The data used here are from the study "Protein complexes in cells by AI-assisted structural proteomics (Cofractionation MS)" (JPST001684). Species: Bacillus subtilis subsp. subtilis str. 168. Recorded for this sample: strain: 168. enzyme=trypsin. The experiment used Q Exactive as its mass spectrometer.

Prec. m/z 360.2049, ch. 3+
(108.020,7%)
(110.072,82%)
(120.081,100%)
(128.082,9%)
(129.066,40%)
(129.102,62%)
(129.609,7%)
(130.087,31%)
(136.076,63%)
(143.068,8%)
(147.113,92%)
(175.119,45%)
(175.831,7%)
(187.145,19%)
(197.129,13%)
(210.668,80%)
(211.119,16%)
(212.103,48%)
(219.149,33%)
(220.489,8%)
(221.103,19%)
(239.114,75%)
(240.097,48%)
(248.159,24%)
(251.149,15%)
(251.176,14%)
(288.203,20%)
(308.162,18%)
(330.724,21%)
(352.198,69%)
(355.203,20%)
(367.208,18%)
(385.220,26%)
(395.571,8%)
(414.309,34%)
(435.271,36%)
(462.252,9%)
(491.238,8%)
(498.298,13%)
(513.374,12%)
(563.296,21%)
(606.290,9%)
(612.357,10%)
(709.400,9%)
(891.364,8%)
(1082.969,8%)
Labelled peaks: 110.07 -> immonium H, 129.10 -> y1-H2O, 130.09 -> y1-NH3, 147.11 -> y1, 212.10 -> int. PN, 239.11 -> b2-H2O, 240.10 -> b2-NH3, 248.16 -> y2, 251.15 -> int. IH, 352.20 -> b3-H2O, 355.20 -> y6^2, 367.21 -> y3-H2O, 385.22 -> y3, 563.30 -> b5-H2O, 709.40 -> y6
Putative peptide: QQLPNIHTK
P(correct): 99%
Chemical formula: C47H79N15O14 | Mass error: -0.2 ppm | Intensity explained: 48% | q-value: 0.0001 | Species: Bacillus subtilis | Measured neutral mass: 1077.593 Da